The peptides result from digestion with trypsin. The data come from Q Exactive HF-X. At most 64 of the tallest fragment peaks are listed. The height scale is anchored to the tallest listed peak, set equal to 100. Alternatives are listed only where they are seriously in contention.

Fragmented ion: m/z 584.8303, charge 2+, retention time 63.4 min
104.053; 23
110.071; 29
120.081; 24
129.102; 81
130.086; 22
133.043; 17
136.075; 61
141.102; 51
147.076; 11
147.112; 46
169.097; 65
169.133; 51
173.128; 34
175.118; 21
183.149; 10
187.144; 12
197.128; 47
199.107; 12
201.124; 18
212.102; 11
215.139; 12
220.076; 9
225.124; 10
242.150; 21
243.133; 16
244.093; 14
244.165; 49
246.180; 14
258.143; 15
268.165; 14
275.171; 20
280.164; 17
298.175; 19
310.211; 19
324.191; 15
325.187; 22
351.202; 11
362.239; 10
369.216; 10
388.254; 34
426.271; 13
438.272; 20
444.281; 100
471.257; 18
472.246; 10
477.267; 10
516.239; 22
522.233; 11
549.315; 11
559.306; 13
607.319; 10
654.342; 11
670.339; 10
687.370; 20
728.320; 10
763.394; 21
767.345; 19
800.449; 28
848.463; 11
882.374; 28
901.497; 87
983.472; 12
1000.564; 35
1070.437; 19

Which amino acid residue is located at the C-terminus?
Lysine (K).

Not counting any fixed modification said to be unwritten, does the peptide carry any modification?
No, none.

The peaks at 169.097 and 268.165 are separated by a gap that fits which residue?
The residue matching the gap of 99.068 is valine (V), residue mass 99.068.

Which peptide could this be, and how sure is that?
APVTLQDPTVK, firm, 99%

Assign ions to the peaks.
* 129.102 = y1-H2O
* 130.086 = y1-NH3
* 141.102 = a2
* 147.112 = y1
* 169.097 = b2
* 246.180 = y2
* 268.165 = b3
* 280.164 = int PVT-H2O
* 298.175 = int PVT
* 351.202 = b4-H2O
* 369.216 = b4
* 426.271 = y4-H2O
* 444.281 = y4
* 549.315 = y10++
* 559.306 = y5
* 654.342 = int PVTLQD
* 670.339 = y6-NH3
* 687.370 = y6
* 800.449 = y7
* 901.497 = y8
* 1000.564 = y9

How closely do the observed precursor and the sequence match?
The m/z should be 584.8322 in theory, so the error is -3.3 ppm.

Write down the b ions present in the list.
b2, b3 and b4.